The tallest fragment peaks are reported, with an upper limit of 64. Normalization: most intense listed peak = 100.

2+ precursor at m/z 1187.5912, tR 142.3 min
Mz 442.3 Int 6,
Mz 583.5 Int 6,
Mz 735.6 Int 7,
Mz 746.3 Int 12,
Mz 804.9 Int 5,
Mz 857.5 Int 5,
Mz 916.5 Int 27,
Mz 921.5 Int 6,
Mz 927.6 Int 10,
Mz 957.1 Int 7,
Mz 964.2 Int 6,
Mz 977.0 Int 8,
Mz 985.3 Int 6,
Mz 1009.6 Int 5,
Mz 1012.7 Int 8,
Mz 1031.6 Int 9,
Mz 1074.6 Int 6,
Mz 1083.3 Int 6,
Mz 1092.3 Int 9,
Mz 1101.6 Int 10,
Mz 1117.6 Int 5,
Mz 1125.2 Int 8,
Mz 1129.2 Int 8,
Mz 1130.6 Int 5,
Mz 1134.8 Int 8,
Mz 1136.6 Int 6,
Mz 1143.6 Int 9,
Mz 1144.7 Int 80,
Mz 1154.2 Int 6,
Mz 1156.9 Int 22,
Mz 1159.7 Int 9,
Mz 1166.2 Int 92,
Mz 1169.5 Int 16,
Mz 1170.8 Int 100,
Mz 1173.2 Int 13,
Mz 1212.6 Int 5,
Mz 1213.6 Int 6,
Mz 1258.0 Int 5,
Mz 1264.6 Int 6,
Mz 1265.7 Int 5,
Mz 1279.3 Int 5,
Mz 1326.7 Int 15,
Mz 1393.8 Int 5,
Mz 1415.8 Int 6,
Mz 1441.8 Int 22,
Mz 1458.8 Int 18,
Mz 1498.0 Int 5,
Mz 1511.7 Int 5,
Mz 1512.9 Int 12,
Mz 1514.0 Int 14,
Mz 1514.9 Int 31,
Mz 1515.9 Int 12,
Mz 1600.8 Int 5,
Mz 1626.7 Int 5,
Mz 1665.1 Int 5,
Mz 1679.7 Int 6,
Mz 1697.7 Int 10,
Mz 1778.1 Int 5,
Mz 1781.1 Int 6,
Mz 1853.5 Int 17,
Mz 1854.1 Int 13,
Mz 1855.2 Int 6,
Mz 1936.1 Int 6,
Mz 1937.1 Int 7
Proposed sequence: [+43.0058]-TMEERLANEILDAANNTGAAVK - less likely, 35%
Measured neutral mass: 2373.168 Da
Peaks accounted for: 1144.7 = y12, 916.5 = y10, 1441.8 = b12-NH3, 1458.8 = b12, 1326.7 = b11-NH3, 1514.0 = b13-NH3 isotope, 1512.9 = b13-NH3, 1697.7 = b15-NH3, 1031.6 = y11, 1213.6 = b10-NH3, 1117.6 = b9, 1600.8 = b14, 1212.6 = b10-H2O, 1511.7 = b13-H2O, 857.5 = b7-NH3

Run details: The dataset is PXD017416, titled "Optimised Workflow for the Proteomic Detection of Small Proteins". In terms of species, the sample is from Bacillus subtilis subsp. subtilis str. 168. Sample conditions: strain: 168 trp+; material: cells; extract: Lys-C digest; method: LTQ Orbitrap Elite, CID. Fragmented by CID. Fragment masses are of low resolution, good to about 0.5 m/z.